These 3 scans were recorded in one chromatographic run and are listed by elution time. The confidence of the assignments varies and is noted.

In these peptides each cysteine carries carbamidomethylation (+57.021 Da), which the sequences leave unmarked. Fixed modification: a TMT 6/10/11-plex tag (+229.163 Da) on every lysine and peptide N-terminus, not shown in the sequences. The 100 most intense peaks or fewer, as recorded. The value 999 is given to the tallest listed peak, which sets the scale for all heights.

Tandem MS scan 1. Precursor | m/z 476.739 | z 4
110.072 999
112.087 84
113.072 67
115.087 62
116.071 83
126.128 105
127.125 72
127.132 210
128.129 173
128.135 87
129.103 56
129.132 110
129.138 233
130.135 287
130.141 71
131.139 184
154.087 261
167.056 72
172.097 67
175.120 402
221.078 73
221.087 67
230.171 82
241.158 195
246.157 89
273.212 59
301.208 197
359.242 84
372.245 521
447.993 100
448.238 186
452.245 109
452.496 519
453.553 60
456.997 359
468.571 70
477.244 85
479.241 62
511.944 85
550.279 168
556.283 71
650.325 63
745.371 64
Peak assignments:
175.120: y1 +R
246.157: y2 +A
359.242: y3 +L
301.208: b1 +A
372.245: b2 +A
273.212: a1
452.245: prec-H3PO4⁴⁺
110.072: Imm-H
112.087: Imm-R-NH3
230.171: cleaved tag
126.128: tag reporter
127.125: tag reporter
127.132: tag reporter
128.129: tag reporter
128.135: tag reporter
129.132: tag reporter
129.138: tag reporter
130.135: tag reporter
130.141: tag reporter
131.139: tag reporter
Sequence: AAHGDRPRAS[Phospho]GCLAR
Match probability: 80%
Other candidates: n/a

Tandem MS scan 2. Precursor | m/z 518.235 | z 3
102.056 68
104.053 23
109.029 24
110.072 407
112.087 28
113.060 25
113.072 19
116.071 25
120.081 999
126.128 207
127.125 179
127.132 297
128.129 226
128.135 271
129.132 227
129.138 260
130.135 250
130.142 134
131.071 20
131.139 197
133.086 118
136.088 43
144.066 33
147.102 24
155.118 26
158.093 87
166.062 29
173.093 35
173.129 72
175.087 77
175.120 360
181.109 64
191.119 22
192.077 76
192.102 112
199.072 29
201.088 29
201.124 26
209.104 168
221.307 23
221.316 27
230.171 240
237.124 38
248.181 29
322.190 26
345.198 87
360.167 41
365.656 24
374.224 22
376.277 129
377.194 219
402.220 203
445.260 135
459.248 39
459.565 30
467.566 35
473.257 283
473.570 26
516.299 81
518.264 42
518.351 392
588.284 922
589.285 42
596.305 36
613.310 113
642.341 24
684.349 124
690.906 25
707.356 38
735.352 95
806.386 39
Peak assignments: none
Sequence: no confident match

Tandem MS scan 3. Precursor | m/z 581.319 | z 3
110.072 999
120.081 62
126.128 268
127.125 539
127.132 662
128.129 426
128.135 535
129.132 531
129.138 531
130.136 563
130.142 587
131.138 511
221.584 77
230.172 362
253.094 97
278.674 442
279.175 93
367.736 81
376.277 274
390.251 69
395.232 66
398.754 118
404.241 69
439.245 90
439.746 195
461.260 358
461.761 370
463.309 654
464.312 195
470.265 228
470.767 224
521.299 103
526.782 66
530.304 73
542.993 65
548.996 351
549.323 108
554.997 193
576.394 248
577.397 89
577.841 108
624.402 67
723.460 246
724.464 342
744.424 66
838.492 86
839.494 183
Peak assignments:
376.277: y1 +K
463.309: y2 +S
576.394: y3 +L
723.460: y4 +F
838.492: y5 +D
278.674: b3-H3PO4²⁺
461.260: b6-H3PO4²⁺
253.094: internal HD
110.072: Imm-H
120.081: Imm-F
230.172: cleaved tag
126.128: tag reporter
127.125: tag reporter
127.132: tag reporter
128.129: tag reporter
128.135: tag reporter
129.132: tag reporter
129.138: tag reporter
130.136: tag reporter
130.142: tag reporter
131.138: tag reporter
279.175: b3-H3PO4²⁺ 13C
461.761: b6-H3PO4²⁺ 13C
464.312: y2 13C
577.397: y3 13C
Sequence: RTS[Phospho]IHDFLSK
Match probability: 75%
Other candidates: RT[Phospho]SIHDFLSK, probability 20%

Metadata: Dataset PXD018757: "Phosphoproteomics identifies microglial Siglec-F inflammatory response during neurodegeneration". Species: Mus musculus. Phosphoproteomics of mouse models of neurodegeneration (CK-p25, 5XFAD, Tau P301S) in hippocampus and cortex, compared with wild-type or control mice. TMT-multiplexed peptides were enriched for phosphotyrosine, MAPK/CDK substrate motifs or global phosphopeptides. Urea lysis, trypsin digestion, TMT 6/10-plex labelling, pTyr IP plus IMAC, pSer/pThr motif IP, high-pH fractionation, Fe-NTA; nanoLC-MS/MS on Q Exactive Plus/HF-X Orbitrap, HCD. Digestion: trypsin. Fragmentation was done with HCD.